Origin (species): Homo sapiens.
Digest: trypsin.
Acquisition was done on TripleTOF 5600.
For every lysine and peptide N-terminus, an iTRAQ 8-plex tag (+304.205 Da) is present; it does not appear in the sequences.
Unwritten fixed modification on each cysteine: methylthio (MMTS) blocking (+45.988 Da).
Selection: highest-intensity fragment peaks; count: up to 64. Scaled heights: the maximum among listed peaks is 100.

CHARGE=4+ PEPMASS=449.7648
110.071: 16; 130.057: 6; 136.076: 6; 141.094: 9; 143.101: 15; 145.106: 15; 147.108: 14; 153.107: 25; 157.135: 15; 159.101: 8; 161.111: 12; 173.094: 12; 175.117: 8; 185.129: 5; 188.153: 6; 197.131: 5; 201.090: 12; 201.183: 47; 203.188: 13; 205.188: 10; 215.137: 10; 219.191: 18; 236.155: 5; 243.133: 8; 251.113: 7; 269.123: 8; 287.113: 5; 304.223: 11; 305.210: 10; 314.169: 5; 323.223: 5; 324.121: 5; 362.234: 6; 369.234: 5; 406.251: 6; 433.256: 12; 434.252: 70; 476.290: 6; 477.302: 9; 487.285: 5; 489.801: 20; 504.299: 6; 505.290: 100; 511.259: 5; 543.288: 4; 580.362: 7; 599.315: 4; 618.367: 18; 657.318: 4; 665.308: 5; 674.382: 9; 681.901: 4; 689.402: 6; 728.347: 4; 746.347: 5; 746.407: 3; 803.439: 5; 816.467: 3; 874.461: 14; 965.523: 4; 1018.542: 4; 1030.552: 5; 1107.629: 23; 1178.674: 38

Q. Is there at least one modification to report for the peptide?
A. No.

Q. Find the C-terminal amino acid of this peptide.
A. Lysine [K].

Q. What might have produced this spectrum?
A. EAIAELEREK
Reliability: 0.99

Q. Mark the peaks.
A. internal AI-CO at 157.135 | internal AI at 185.129 | internal EL-CO at 215.137 | internal EL at 243.133 | whole tag at 305.210 | internal IAE at 314.169 | y4++ at 433.256 | b1 at 434.252 | a2 at 477.302 | b2-H2O at 487.285 | y5++ at 489.801 | b2 at 505.290 | y2 at 580.362 | b3 at 618.367 | y9++ at 681.901 | b4 at 689.402 | y6 at 1107.629 | y7 at 1178.674

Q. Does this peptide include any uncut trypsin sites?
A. 1; cleavage was missed after R8.